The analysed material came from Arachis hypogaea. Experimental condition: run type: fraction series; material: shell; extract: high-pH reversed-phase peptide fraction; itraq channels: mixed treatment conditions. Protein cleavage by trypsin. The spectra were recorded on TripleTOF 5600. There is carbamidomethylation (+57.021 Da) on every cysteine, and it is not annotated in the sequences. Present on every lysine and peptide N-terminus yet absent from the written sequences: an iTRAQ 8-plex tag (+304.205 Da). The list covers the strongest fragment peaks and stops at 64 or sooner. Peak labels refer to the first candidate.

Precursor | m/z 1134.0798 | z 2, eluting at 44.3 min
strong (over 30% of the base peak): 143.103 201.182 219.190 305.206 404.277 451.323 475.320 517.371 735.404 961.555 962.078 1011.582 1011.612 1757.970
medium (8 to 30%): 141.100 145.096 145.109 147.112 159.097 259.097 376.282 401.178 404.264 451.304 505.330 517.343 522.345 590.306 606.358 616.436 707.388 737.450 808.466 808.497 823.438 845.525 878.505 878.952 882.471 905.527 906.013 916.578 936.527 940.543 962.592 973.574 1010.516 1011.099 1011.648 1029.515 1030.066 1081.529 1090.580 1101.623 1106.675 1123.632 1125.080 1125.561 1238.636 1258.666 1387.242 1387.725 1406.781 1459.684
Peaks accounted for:
y_1: 451.323
y_4: 737.450
y_5: 808.497
y_8: 1123.632
y_9: 1238.636
b_1: 404.277
b_2: 475.320
b_3: 606.358
b_4: 735.404
b_5: 882.471
b_10: 1459.684
y_2-NH3: 505.330
a_1: 376.282
precursor-H2O^2: 1125.080
precursor-NH3^2: 1125.561
Possible identities:
1. VAMEFFDLSDASQAK, very high, 99%
Elemental formula: C87[13C]14H159N23[15N]2O31S
Calculated mass: 2266.1765 Da
Mass error: -13.9 ppm
Explained intensity: 30%
Bond coverage: 10 of 14
Neutral mass: 2266.145 Da
Order not shown by the fragments: L8-D10, S12-A14